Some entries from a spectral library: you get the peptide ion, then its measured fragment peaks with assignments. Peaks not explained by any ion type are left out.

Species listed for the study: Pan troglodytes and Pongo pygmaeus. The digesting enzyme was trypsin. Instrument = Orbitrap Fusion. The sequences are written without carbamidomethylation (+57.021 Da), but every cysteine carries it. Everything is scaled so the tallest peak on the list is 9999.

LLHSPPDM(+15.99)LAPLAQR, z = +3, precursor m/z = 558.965
110.073, 196 H immonium
175.117, 127 y1+
374.217, 333 y3+
454.223, 762 b8++
457.178, 175 internal PPDM(+15.99)
487.300, 329 y4+
546.283, 114 b10++
567.333, 161 y5-NH3+
584.349, 9999 y5+
655.396, 559 y6+
760.395, 125 b7+
768.472, 398 y7+
843.444, 250 b8-CH4SO+
889.419, 228 b8-H2O+
907.443, 1496 b8+
992.526, 276 a9+
1020.531, 367 b9+
1091.559, 219 b10+
1224.638, 140 y11+
Reliability: very strong, 99%

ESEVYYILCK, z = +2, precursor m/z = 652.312
136.076, 4375 Y immonium
307.143, 6249 y2+
328.120, 5522 b3-H2O+
346.131, 3125 b3+
420.234, 7499 y3+
427.181, 1875 b4-H2O+
533.318, 3928 y4+
696.382, 6772 y5+
859.447, 9999 y6+
1174.595, 1418 y9+
Reliability: very strong, 99%